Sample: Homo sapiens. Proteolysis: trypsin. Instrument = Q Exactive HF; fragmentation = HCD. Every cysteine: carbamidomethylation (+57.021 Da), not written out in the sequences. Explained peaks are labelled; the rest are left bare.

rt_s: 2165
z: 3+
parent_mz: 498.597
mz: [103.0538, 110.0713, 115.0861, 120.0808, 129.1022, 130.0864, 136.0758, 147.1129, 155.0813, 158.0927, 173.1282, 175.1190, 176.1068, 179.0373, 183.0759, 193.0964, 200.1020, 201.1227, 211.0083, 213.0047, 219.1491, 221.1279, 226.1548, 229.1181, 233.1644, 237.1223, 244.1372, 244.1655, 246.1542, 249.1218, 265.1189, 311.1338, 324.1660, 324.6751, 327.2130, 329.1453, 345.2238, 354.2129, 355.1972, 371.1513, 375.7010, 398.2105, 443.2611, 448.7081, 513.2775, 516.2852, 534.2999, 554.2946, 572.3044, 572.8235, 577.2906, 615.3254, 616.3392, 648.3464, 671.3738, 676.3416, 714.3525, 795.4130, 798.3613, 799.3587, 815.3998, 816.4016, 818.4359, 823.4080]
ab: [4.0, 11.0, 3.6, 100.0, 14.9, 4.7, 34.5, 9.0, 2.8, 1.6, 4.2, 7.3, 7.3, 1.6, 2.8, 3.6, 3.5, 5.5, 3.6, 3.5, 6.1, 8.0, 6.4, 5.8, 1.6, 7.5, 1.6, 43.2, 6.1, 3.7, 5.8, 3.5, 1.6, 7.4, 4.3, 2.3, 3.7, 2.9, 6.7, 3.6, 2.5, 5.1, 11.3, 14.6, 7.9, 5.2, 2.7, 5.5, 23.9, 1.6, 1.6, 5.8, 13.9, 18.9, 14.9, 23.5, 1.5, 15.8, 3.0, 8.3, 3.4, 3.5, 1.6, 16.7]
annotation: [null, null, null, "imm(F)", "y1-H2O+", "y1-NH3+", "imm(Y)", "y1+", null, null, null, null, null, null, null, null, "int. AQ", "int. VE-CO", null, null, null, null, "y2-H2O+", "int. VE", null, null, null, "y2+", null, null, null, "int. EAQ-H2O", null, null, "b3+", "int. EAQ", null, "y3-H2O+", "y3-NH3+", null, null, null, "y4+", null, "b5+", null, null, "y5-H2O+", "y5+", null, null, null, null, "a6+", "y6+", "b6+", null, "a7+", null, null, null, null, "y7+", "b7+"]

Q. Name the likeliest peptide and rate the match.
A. GLRQ(+0.98)GYFVEAQPK - 95%

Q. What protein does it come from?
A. Serum amyloid P-component (APCS, P02743), residues 137 to 149.

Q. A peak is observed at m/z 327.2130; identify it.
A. What appears at m/z 327.2130 is b3+, namely the first 3 residues (GLR), charge 1+.

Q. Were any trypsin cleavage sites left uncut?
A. n = 1; after R3.

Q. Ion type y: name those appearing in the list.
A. y1, y2, y4, y5, y6 and y7.